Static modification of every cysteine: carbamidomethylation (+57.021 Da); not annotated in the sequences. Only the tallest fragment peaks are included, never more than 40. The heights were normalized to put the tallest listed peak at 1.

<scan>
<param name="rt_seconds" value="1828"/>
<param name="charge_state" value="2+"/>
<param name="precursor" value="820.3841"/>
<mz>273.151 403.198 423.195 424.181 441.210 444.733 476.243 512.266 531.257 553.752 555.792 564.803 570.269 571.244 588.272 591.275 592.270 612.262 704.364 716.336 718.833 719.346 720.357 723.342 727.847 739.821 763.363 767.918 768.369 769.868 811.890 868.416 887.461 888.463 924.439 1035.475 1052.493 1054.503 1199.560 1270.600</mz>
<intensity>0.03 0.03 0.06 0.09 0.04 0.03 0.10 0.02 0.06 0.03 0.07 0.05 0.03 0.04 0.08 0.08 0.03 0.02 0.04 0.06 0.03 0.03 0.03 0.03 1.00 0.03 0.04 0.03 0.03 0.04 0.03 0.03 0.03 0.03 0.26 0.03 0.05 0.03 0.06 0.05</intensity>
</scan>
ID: NAPSAFQGYLDQSNK
How sure: 0.99
Modified residues: none
Calculated mass: 1638.7638 Da
Error: -6.2 ppm
Cleavages seen: 9 of 14
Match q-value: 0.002
Protein match: Major capsid protein (14, Q9B0A7)
Neutral mass: 1638.754 Da
Ion assignments: 476.24: y4, 591.28: y5, 704.36: y6, 924.44: y8, 1052.49: y9, 1199.56: y10, 1270.60: y11, 727.85: y13^2+, 763.36: y14^2+, 441.21: b5, 588.27: b6, 716.34: b7, 1035.48: y9-NH3, 718.83: y13-H2O^2+, 719.35: y13-NH3^2+, 423.20: b5-H2O, 424.18: b5-NH3, 570.27: b6-H2O, 571.24: b6-NH3, 811.89: prec-NH3^2+, 403.20: internal PSAF, 531.26: internal PSAFQ

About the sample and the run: Source species: Mycobacterium phage Bxb1. Experimental condition: material: purified phage particles; extract: SDS lysate, S-trap tryptic digest. The proteins were cleaved with trypsin. Instrument: timsTOF Pro 2.